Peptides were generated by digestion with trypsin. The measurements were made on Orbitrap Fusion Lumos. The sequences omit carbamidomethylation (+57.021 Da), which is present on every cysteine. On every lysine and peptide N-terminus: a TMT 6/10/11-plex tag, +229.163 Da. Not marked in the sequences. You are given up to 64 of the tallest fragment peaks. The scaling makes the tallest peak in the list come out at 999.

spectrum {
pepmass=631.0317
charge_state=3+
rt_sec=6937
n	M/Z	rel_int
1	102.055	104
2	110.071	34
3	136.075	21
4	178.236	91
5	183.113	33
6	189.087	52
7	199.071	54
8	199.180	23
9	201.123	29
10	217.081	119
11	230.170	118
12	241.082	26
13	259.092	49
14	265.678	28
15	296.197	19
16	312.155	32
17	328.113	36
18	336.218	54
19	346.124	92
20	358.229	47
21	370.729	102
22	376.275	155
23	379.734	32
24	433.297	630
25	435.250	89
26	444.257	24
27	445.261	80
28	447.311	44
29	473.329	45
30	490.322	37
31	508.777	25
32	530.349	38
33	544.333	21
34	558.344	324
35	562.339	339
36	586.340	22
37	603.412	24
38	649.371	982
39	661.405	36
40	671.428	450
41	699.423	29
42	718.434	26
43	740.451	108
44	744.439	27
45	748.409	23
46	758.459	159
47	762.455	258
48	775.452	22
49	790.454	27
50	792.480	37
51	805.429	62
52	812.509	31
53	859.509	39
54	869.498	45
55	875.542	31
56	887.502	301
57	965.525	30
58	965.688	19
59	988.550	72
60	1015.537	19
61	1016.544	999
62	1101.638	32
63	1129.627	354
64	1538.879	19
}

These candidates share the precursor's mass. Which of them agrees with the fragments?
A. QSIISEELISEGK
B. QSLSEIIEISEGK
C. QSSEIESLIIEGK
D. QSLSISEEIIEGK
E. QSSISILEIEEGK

The peptide is QSIISEELISEGK (A). Matched ions (b and y): 14 for A, 10 for B, 5 for C, 7 for D and 5 for E.

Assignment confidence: near certain
Labelled peaks:
m/z 102.055: Imm-E
m/z 183.113: internal SI-H2O
m/z 189.087: internal SE-CO
m/z 199.071: internal SE-H2O
m/z 201.123: internal SI
m/z 217.081: internal SE
m/z 230.170: intact tag
m/z 241.082: internal EE-H2O
m/z 259.092: internal EE
m/z 328.113: internal SEE-H2O
m/z 346.124: internal SEE
m/z 358.229: b(1)
m/z 376.275: y(1)
m/z 433.297: y(2)
m/z 445.261: b(2)
m/z 530.349: a(3)
m/z 544.333: y(3)-H2O
m/z 558.344: b(3)
m/z 562.339: y(3)
m/z 649.371: y(4)
m/z 671.428: b(4)
m/z 740.451: b(5)-H2O
m/z 744.439: y(5)-H2O
m/z 758.459: b(5)
m/z 762.455: y(5)
m/z 859.509: a(6)
m/z 869.498: b(6)-H2O
m/z 875.542: y(6)
m/z 887.502: b(6)
m/z 988.550: a(7)
m/z 1016.544: b(7)
m/z 1101.638: a(8)
m/z 1129.627: b(8)